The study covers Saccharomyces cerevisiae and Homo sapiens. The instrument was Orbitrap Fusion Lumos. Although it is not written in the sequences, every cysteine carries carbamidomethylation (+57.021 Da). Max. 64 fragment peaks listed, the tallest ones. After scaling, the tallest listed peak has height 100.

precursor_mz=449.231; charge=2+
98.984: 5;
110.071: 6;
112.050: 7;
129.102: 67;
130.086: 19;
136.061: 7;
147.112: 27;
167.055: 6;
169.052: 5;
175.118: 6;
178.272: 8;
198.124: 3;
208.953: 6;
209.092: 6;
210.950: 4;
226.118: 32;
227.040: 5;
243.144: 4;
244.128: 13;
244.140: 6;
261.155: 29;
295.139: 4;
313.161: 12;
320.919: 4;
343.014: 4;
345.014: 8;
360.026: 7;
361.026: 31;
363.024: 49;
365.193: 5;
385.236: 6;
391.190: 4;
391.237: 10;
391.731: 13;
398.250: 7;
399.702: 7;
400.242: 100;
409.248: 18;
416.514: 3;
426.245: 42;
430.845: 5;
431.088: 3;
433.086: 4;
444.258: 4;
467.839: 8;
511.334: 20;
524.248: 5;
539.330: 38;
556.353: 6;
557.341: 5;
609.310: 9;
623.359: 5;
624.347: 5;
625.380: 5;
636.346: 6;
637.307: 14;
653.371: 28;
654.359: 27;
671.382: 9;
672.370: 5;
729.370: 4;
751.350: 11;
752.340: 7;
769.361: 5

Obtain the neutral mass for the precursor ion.
That works out to 896.447 Da: (m/z − 1.00728) × 2.

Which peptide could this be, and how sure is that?
RSS(ph)LLNK
P(correct): 90%
Could also be: RS(ph)SLLNK (confidence 5%)
The peaks do not settle the modification site.

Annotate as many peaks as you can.
y1-18 at 129.102; y1-17 at 130.086; y1 at 147.112; y2-18 at 243.144; y2-17 at 244.128; b2 at 244.140; y2 at 261.155; b3-98 at 313.161; p-98^2 at 400.242; b4-98 at 426.245; b5-98 at 539.330; a5 at 609.310; b5 at 637.307; b6-98 at 653.371; b6 at 751.350

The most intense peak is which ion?
The ion at m/z 400.242 is p-98^2, corresponding to the whole peptide after loss of phosphoric acid.